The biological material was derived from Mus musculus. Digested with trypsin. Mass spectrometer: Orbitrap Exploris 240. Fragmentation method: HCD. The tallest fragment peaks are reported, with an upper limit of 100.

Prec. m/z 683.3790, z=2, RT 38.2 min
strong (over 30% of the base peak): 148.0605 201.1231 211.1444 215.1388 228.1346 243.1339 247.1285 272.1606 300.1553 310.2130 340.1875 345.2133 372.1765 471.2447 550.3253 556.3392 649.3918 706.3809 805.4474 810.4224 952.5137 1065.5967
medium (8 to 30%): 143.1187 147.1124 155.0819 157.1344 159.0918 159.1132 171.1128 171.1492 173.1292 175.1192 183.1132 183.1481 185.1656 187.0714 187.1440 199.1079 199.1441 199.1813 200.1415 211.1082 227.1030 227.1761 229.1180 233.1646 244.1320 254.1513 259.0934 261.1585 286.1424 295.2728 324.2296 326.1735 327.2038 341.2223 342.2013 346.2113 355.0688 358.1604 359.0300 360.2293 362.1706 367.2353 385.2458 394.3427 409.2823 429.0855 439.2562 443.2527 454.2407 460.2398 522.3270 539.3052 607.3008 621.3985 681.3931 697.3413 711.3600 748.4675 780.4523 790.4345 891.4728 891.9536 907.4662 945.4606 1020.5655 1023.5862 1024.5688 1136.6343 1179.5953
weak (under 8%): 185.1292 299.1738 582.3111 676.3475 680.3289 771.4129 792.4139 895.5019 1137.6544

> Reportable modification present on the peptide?
No modification to report.

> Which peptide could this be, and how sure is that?
IEEVPELPLVVE
Est. probability: 0.99

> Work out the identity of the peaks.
{"y1": 148.0605, "y2": 247.1285, "y5": 556.3392, "b2": 243.1339, "b3": 372.1765, "b4": 471.2447, "b6": 697.3413, "b7": 810.4224, "b8": 907.4662, "b9": 1020.5655, "y2-H2O": 229.1180, "y7-H2O": 780.4523, "b7-H2O": 792.4139, "a2": 215.1388, "a4": 443.2527, "PLV internal": 310.2130, "LPL internal": 324.2296, "EVP internal": 326.1735, "PEL internal": 340.1875, "EEV internal": 358.1604, "PLVV internal": 409.2823, "VPEL internal": 439.2562, "PELPL internal": 550.3253, "PELPLV internal": 649.3918}

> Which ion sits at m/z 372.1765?
The identity of the m/z 372.1765 peak is b3: the first 3 residues (IEE), charge 1+.

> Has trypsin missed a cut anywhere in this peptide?
Zero.

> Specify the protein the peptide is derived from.
Large ribosomal subunit protein uL4 (Rpl4, Q9D8E6), residues 144 to 155.